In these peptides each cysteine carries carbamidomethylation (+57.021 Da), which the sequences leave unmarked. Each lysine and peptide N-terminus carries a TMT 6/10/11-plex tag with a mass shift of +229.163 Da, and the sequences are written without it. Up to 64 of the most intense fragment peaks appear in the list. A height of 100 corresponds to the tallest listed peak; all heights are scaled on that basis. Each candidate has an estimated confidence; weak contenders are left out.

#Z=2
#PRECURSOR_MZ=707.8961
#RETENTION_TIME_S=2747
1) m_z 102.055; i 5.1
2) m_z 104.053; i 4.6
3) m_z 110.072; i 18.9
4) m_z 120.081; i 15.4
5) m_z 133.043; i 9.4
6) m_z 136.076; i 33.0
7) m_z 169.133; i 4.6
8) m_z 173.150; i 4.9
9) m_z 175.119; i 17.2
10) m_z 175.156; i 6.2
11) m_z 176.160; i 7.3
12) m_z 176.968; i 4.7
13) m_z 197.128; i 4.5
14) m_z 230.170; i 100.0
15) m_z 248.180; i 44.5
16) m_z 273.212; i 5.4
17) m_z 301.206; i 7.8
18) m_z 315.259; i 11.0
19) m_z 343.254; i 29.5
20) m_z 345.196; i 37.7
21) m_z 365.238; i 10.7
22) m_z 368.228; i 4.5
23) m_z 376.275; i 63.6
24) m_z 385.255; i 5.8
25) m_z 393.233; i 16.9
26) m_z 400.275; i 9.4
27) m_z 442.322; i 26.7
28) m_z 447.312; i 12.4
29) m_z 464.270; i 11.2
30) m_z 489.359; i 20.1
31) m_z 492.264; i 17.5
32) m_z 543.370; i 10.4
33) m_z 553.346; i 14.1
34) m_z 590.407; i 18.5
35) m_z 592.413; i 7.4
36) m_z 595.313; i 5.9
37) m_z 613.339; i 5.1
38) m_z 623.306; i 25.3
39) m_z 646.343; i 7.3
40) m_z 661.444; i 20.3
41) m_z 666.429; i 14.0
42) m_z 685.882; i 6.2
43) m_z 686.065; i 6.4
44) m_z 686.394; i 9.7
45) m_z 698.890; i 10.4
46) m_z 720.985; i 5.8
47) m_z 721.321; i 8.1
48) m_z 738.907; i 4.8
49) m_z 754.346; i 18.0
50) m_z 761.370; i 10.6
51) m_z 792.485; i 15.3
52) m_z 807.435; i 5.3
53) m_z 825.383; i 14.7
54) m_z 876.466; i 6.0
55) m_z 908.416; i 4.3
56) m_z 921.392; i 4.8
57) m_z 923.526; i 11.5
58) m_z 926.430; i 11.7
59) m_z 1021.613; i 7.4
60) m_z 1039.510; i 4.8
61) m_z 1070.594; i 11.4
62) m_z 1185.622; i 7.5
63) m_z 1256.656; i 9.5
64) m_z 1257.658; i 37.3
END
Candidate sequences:
1. DFMMATLK [0.99]
Mods: only the fixed ones
Mass error: +0.8 ppm
Matched intensity: 48%
Bond coverage: 7 of 7
Protein: ABC transporter substrate-binding protein (DQK91_15525, A0A6P1ZGX9)
Protein positions: 178-185
Order taken from the database: none
Assignments:
- 104.05: immonium M
- 120.08: immonium F
- 230.17: intact tag
- 345.20: b1
- 376.28: y1
- 464.27: a2
- 489.36: y2
- 492.26: b2
- 590.41: y3
- 595.31: a3
- 623.31: b3
- 661.44: y4
- 698.89: precursor-18(2+)
- 754.35: b4
- 792.49: y5
- 825.38: b5
- 908.42: b6-18
- 923.53: y6
- 926.43: b6
- 1039.51: b7
- 1070.59: y7

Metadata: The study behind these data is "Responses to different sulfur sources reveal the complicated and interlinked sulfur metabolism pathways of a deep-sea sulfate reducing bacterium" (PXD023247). organism=Oceanidesulfovibrio marinus. Recorded for this sample: run type: fraction series; strain: CS1; material: cells. Cleaved with trypsin. Tandem mass spectra were obtained on Q Exactive Plus by means of HCD fragmentation.